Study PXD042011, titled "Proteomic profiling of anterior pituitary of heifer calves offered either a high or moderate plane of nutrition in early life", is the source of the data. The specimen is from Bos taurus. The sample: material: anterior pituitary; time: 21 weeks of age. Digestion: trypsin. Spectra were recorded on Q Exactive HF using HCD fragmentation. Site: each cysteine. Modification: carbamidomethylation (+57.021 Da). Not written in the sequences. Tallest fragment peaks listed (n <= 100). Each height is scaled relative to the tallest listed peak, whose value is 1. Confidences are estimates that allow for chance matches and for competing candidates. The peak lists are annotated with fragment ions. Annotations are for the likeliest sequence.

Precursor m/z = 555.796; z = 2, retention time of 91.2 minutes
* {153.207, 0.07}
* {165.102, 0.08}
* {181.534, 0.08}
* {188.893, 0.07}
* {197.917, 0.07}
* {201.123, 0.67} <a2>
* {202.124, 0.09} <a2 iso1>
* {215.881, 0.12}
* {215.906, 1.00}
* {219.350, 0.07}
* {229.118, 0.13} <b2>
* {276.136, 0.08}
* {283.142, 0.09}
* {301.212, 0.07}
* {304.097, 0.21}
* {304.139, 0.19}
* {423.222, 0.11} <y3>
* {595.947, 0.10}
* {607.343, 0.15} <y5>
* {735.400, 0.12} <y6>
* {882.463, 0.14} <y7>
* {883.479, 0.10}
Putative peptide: DIFQAIFEK
Confidence in the match: very strong
Other contenders: n/a
Theoretical neutral mass: 1109.5757 Da | Bonds covered: 4 of 8 | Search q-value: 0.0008 | Species: Bos taurus | Observed mass: 1109.577 Da